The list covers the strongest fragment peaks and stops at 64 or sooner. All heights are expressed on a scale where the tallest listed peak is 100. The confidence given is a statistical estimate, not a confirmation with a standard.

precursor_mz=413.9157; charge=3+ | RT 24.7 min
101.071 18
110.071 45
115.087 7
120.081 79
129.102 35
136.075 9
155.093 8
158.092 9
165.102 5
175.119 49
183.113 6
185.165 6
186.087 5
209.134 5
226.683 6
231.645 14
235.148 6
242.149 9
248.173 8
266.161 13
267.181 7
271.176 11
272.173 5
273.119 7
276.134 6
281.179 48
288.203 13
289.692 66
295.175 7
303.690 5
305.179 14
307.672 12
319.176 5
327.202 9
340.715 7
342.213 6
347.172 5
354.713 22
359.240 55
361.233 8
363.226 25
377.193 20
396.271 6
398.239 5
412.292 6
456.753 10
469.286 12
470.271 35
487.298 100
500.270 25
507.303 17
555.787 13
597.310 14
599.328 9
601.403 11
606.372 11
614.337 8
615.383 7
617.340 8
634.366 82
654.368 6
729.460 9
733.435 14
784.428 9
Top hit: HKLQVFQALR
Estimated confidence: very high
Close rivals: n/a
PTMs: none | Elemental formula: C57H94N18O13 | Calculated mass: 1238.7248 Da | Mass error: +0.4 ppm | Backbone bonds with an ion: 7 of 9 | Protein match: GDH/6PGL endoplasmic bifunctional protein (H6PD, O95479) | Taxon: Homo sapiens | Residues the ladder does not order: H1-K2, L3-Q4
Interpreted peaks:
mz,ion
487.298,y4
634.366,y5
120.081,imm. F
359.240,y3
175.119,y1
110.071,imm. H
470.271,y4-NH3
101.071,imm. Q
507.303,b4
733.435,y6
288.203,y2
266.161,b2
469.286,y4-H2O
606.372,b5
271.176,y2-NH3
242.149,internal LQ
158.092,y1-NH3
361.233,b3-H2O
617.340,y5-NH3
295.175,b5-NH3²⁺
276.134,internal FQ
342.213,y3-NH3
303.690,b5²⁺
347.172,internal FQA

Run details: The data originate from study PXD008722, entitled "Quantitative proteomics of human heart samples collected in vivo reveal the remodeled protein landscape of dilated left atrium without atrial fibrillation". Species of origin: Homo sapiens. Sample details: material: right atrium biopsy; clinical group: mitral valve regurgitation; fraction: 6. The protease here was trypsin. Data were collected with HCD fragmentation on Q Exactive.